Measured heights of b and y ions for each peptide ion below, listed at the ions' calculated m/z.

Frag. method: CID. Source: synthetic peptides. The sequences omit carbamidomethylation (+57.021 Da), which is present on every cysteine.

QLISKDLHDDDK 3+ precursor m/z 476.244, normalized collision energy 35
(147.113 42) <y1+> / (189.087 4) <y3++> / (242.150 19) <b2+> / (246.600 10) <y4++> / (262.140 426) <y2+>
(315.130 55) <y5++> / (343.198 7) <b6++> / (355.234 16) <b3+> / (371.672 1000) <y6++> / (377.167 52) <y3+>
(399.740 21) <b7++> / (429.185 58) <y7++> / (442.266 3) <b4+> / (468.269 19) <b8++> / (492.194 63) <y4+>
(493.233 30) <y8++> / (536.749 131) <y9++> / (570.361 12) <b5+> / (583.296 230) <b10++> / (593.291 304) <y10++>
(629.253 31) <y5+> / (640.810 148) <b11++> / (649.833 68) <y11++> / (685.388 83) <b6+> / (742.337 14) <y6+>
(798.472 5) <b7+> / (857.364 8) <y7+> / (985.458 1) <y8+> / (1050.558 1) <b9+>

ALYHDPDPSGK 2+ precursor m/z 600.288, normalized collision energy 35
(185.128 6) <b2+> / (204.134 27) <y2+> / (291.166 32) <y3+> / (348.192 7) <b3+> / (349.169 1) <b6++>
(358.167 2) <y7++> / (388.219 1000) <y4+> / (406.682 1) <b7++> / (426.696 71) <y8++> / (455.209 3) <b8++>
(485.251 83) <b4+> / (498.725 2) <b9++> / (503.246 15) <y5+> / (508.228 169) <y9++> / (527.235 7) <b10++>
(564.770 27) <y10++> / (600.278 2) <b5+> / (600.299 2) <y6+> / (697.330 7) <b6+> / (715.326 93) <y7+>
(812.357 780) <b7+> / (852.385 68) <y8+> / (909.410 3) <b8+> / (996.442 11) <b9+> / (1015.448 22) <y9+>
(1053.464 13) <b10+>

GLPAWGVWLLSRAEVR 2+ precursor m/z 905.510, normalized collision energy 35
(268.166 8) <b3+> / (274.187 253) <y2+> / (339.203 21) <b4+> / (403.230 20) <y3+> / (472.288 8) <y8++>
(474.267 76) <y4+> / (525.282 41) <b5+> / (565.327 31) <y9++> / (582.303 29) <b6+> / (614.862 30) <y10++>
(630.368 26) <y5+> / (643.372 76) <y11++> / (681.372 54) <b7+> / (704.398 7) <b13++> / (717.400 50) <y6+>
(736.412 101) <y12++> / (768.920 24) <b14++> / (771.931 56) <y13++> / (818.454 24) <b15++> / (820.457 358) <y14++>
(830.484 69) <y7+> / (867.451 79) <b8+> / (943.568 53) <y8+> / (980.535 54) <b9+> / (1093.619 36) <b10+>
(1129.648 104) <y9+> / (1180.651 20) <b11+> / (1228.716 32) <y10+> / (1285.738 71) <y11+> / (1336.752 72) <b12+>
(1407.790 41) <b13+> / (1471.817 25) <y12+> / (1536.832 1000) <b14+> / (1542.854 14) <y13+> / (1635.901 212) <b15+>
(1639.907 8) <y14+>

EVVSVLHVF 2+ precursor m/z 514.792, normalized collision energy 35
(166.086 104) <y1+> / (229.118 151) <b2+> / (258.152 2) <y4++> / (265.155 100) <y2+> / (328.187 75) <b3+>
(351.203 99) <y6++> / (382.719 5) <b7++> / (400.737 529) <y7++> / (402.214 379) <y3+> / (415.219 35) <b4+>
(432.253 52) <b8++> / (450.271 103) <y8++> / (514.287 1) <b5+> / (515.298 14) <y4+> / (614.366 585) <y5+>
(627.371 32) <b6+> / (701.398 1000) <y6+> / (764.430 64) <b7+> / (800.466 407) <y7+> / (863.499 80) <b8+>
(899.535 2) <y8+>

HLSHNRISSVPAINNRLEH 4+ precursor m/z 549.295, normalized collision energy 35
(156.077 63) <y1+> / (159.085 5) <b4+++> / (169.595 7) <b3++> / (185.440 16) <y4+++> / (197.100 1) <b5+++>
(223.454 102) <y5+++> / (238.124 5) <b4++> / (249.133 26) <b6+++> / (251.150 208) <b2+> / (261.468 2) <y6+++>
(277.656 1) <y4++> / (285.119 23) <y2+> / (295.146 19) <b5++> / (299.163 6) <y7+++> / (338.182 21) <b3+>
(344.849 32) <b9+++> / (355.193 15) <y9+++> / (373.196 40) <b6++> / (377.872 17) <b10+++> / (388.216 29) <y10+++>
(391.699 75) <y6++> / (398.203 83) <y3+> / (410.223 14) <b11+++> / (417.226 45) <y11+++> / (429.738 67) <b7++>
(433.902 38) <b12+++> / (446.237 33) <y12+++> / (448.241 76) <y7++> / (471.597 57) <b13+++> / (473.254 30) <b8++>
(475.241 66) <b4+> / (516.770 159) <b9++> / (532.286 435) <y9++> / (535.966 168) <y14+++> / (554.305 18) <y4+>
(566.305 296) <b10++> / (573.980 70) <y15+++> / (581.820 63) <y10++> / (589.284 40) <b5+> / (599.659 117) <b16+++>
(619.666 140) <y16+++> / (625.336 97) <y11++> / (637.354 185) <b17+++> / (648.677 1000) <y17+++> / (650.349 632) <b12++>
(668.347 152) <y5+> / (668.852 74) <y12++> / (686.371 587) <y18+++> / (706.891 49) <b13++> / (725.394 39) <y13++>
(745.385 156) <b6+> / (782.390 257) <y6+> / (803.445 14) <y14++> / (820.934 8) <b15++> / (858.469 6) <b7+>
(860.466 32) <y15++> / (895.474 386) <y7+> / (898.985 7) <b16++> / (928.996 4) <y16++> / (955.527 12) <b17++>
(966.512 34) <y8+> / (972.512 2) <y17++> / (1032.533 9) <b9+> / (1063.564 87) <y9+> / (1131.602 31) <b10+>
(1162.633 8) <y10+> / (1228.655 1) <b11+> / (1249.665 3) <y11+> / (1299.692 1) <b12+> / (1336.697 2) <y12+>

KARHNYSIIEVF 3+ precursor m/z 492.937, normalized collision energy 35
(166.086 556) <y1+> / (247.153 2) <b4++> / (265.155 176) <y2+> / (356.240 1) <b3+> / (394.197 32) <y3+>
(485.764 8) <b8++> / (507.281 5) <y4+> / (542.307 185) <b9++> / (561.285 2) <y9++> / (606.828 1000) <b10++>
(607.342 977) <b5+> / (620.365 1) <y5+> / (639.336 3) <y10++> / (674.854 11) <y11++> / (707.397 21) <y6+>
(770.406 13) <b6+> / (870.461 2) <y7+> / (1121.563 1) <y9+>

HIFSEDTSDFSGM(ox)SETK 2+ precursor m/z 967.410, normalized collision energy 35
(377.203 15) <y3+> / (398.219 72) <b3+> / (451.700 4) <y8++> / (459.204 8) <b8++> / (464.235 72) <y4+>
(485.251 31) <b4+> / (509.213 5) <y9++> / (516.717 1) <b9++> / (603.253 10) <y11++> / (611.271 36) <y5+>
(614.293 124) <b5+> / (660.767 5) <y12++> / (668.292 169) <y6+> / (725.288 12) <y13++> / (729.320 334) <b6+>
(755.324 203) <y7+> / (768.804 17) <y14++> / (779.312 2) <b14++> / (830.368 132) <b7+> / (842.338 19) <y15++>
(843.833 12) <b15++> / (894.357 19) <b16++> / (902.392 528) <y8+> / (917.400 168) <b8+> / (1017.419 150) <y9+>
(1032.427 479) <b9+> / (1104.451 190) <y10+> / (1179.495 196) <b10+> / (1205.499 443) <y11+> / (1266.527 141) <b11+>
(1320.526 245) <y12+> / (1323.549 49) <b12+> / (1449.569 99) <y13+> / (1470.584 92) <b13+> / (1536.601 319) <y14+>
(1557.616 6) <b14+> / (1683.669 1000) <y15+> / (1686.659 119) <b15+> / (1787.707 35) <b16+> / (1796.753 43) <y16+>